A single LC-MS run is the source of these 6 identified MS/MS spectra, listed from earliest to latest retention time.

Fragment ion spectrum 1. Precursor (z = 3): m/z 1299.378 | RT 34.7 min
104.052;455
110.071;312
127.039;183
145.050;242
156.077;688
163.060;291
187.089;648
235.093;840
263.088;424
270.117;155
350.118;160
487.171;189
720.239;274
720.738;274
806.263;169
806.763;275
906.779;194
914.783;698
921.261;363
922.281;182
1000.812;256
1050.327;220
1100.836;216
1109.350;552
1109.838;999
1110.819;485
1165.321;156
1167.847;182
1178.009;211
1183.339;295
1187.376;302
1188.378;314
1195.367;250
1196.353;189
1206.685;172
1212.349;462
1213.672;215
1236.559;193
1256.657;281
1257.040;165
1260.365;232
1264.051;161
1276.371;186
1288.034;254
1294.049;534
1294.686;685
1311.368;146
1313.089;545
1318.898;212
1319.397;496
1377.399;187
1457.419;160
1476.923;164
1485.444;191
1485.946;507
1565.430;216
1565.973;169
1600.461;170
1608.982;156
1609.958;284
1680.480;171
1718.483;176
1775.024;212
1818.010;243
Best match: MMSGGGC[Carbamidomethyl]SC[Carbamidomethyl]GC[Carbamidomethyl]DSC[Carbamidomethyl]GDGC[Carbamidomethyl]GDGC[Carbamidomethyl]GDHDHEGC[Carbamidomethyl]GC[Carbamidomethyl]GC[Carbamidomethyl]NH (fairly high)
Fragment matches:
ion	m/z
imm(M)	104.052
imm(H)	110.071
y1	156.077
a2	235.093
b2	263.088
y2	270.117
b3	350.118
y4	487.171
y12++	720.239
y12++ iso1	720.738
y14++	806.263
y14++ iso1	806.763
y16++	914.783
y8	921.261
y18++	1000.812
y9	1050.327
y20-NH3++	1100.836
y20++	1109.350
y10	1187.376
y10 iso1	1188.378
y22++	1195.367
b12	1260.365
y24++	1318.898
y24++ iso1	1319.397
b17-H2O	1718.483

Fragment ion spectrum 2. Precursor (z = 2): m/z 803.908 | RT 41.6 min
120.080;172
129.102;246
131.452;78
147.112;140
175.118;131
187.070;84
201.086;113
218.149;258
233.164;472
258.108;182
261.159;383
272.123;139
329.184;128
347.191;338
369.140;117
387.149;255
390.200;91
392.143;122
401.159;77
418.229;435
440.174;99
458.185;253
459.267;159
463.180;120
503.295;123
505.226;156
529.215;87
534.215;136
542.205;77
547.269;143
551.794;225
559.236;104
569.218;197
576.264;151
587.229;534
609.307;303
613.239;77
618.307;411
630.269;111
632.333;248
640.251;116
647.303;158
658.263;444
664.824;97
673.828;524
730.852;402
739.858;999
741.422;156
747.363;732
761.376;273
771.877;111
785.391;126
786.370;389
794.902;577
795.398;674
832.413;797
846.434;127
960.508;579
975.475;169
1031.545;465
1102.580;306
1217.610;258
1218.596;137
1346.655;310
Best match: IFEDAAKAEERAEK (high)
Fragment matches:
ion	m/z
imm(F)	120.080
y1-H2O	129.102
y1	147.112
DA internal	187.070
AE internal	201.086
a2	233.164
DAA internal	258.108
b2	261.159
y3-H2O	329.184
y3	347.191
EDAA internal	387.149
b3	390.200
FED internal	392.143
FEDA internal	463.180
y4	503.295
b4	505.226
y10++	551.794
b5	576.264
y11++	609.307
y5	632.333
b6	647.303
y12-H2O++	664.824
y12++	673.828
b13++	730.852
y13++	747.363
y6	761.376
p-H2O++	794.902
p-NH3++	795.398
y7	832.413
b8	846.434
y8	960.508
b9	975.475
y9	1031.545
y10	1102.580
y11	1217.610
y12	1346.655

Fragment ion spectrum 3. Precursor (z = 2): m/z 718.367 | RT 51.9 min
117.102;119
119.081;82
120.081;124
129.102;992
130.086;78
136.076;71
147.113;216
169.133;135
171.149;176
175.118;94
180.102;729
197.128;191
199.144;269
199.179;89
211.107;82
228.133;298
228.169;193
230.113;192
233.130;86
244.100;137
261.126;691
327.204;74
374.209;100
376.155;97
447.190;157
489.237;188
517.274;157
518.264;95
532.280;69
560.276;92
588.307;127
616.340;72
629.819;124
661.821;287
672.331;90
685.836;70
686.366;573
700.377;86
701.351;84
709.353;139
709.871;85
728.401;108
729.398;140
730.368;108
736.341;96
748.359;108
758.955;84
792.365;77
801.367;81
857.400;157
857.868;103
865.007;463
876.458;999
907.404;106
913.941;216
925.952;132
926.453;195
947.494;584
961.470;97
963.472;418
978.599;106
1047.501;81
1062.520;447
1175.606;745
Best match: IM[Oxidation]LDAPYTRPDK (high)
Fragment matches:
ion	m/z
y1-H2O	129.102
y1-NH3	130.086
imm(Y)	136.076
y1	147.113
b2-CH4SO	197.128
a2	233.130
b2	261.126
b3	374.209
M[Oxidation]LD internal	376.155
M[Oxidation]LDA internal	447.190
b4	489.237
a5	532.280
b5	560.276
y10++	588.307
y5	616.340
y11++	661.821
p-CH4SO++	686.366
p-H2O++	709.353
y7	876.458
y8	947.494
y9	1062.520
y10	1175.606

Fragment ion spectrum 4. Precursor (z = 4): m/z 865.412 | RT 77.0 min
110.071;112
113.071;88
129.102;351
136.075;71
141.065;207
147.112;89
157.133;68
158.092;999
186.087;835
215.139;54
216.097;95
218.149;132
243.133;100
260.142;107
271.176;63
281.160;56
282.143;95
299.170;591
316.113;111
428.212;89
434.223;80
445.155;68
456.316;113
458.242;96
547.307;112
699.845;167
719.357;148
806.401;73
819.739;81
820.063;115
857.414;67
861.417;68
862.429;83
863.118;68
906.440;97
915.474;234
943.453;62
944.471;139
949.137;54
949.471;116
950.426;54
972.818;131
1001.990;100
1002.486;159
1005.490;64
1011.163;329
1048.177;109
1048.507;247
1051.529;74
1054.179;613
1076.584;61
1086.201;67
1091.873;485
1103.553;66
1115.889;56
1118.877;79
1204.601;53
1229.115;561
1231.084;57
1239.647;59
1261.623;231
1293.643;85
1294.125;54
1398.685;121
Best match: NALEDAEMKPEEVDYINVHGTSTPVGDISEAK (high)
Fragment matches:
ion	m/z
imm(H)	110.071
y1-H2O	129.102
imm(Y)	136.075
y1	147.112
a2	158.092
b2	186.087
LE-CO internal	215.139
y2	218.149
LE internal	243.133
MK internal	260.142
a3	271.176
b3-H2O	281.160
b3-NH3	282.143
b3	299.170
EDA internal	316.113
b4	428.212
y4	434.223
EDAE internal	445.155
y9++	458.242
y5	547.307
y14++	699.845
y7	719.357
y16++	806.401
y23+++	819.739
y24+++	862.429
y9	915.474
y18++	944.471
y19++	1001.990
y19++ iso1	1002.486
y20++	1051.529
y11	1103.553
y12	1204.601
y13	1261.623
y14	1398.685

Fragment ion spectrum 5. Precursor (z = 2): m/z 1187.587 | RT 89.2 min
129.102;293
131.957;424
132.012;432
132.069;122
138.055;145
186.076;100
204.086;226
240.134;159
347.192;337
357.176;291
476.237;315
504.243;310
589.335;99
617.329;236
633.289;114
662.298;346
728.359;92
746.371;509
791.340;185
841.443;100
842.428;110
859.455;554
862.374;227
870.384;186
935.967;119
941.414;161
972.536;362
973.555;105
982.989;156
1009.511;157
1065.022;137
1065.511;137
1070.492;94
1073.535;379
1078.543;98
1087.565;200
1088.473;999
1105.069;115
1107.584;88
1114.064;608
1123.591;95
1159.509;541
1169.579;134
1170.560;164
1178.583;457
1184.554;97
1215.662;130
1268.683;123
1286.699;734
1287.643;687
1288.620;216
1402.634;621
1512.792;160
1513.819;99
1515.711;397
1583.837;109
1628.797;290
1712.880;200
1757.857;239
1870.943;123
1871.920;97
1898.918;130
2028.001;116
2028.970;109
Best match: LDQFLELIDKAPEAEGEEKAE (high)
Fragment matches:
ion	m/z
y3	347.192
b3	357.176
y4	476.237
b4	504.243
a5	589.335
b5	617.329
y6	662.298
b6-H2O	728.359
b6	746.371
y7	791.340
b7-H2O	841.443
b7-NH3	842.428
b7	859.455
y8	862.374
y17++	935.967
b8	972.536
y18++	1009.511
y19-NH3++	1065.022
y19++	1073.535
b19++	1078.543
b9	1087.565
y10	1088.473
b20++	1114.064
y11	1159.509
p-H2O++	1178.583
b10	1215.662
b11-H2O	1268.683
b11	1286.699
y13	1402.634
b13	1512.792
y14	1515.711
b14	1583.837
y15	1628.797
b15	1712.880
y16	1757.857
y17	1870.943
b17	1898.918
b18	2028.001

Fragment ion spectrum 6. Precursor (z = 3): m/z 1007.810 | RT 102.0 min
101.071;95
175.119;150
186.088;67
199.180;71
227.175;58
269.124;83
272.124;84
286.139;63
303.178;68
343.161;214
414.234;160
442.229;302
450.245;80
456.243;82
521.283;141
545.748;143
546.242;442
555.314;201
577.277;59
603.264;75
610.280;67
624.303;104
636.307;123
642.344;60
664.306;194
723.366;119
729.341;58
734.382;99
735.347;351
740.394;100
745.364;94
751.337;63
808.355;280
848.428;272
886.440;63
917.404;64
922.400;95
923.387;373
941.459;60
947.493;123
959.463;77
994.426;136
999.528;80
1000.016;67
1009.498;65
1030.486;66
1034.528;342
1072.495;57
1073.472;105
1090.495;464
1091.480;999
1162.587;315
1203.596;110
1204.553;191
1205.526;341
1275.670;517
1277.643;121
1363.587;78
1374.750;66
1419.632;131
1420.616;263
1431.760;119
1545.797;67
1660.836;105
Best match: VADGVISTSEMIGQTLGSANPANGDDAFQR (high)
Fragment matches:
ion	m/z
imm(Q)	101.071
y1	175.119
DGV internal	272.124
b3	286.139
y2	303.178
b4	343.161
a5	414.234
b5	442.229
y3	450.245
y4	521.283
y10++	545.748
b6	555.314
y5	636.307
b7	642.344
y6	751.337
y7	808.355
y8	922.400
b10-H2O	941.459
b10	959.463
b11-H2O	1072.495
y10-NH3	1073.472
b11	1090.495
b12	1203.596
y14	1419.632
Likely interfering peptide: ILQDNGVLQSVIASC[Carbamidomethyl]LER (2+, m/z 1008.03): b2 227.175, y4 577.277, y5 664.306, y6 735.347, b7 740.394, y7 848.428, y8 947.493, y9 1034.528, y10 1162.587, y11 1275.670, y13 1431.760, y14 1545.797, y15 1660.836

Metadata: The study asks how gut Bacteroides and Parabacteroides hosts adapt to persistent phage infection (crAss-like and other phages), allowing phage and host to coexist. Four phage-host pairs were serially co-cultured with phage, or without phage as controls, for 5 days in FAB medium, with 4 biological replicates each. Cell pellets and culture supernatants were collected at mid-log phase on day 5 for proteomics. Digestion enzyme: trypsin. Fragmentation: HCD; instrument: Orbitrap Exploris 480.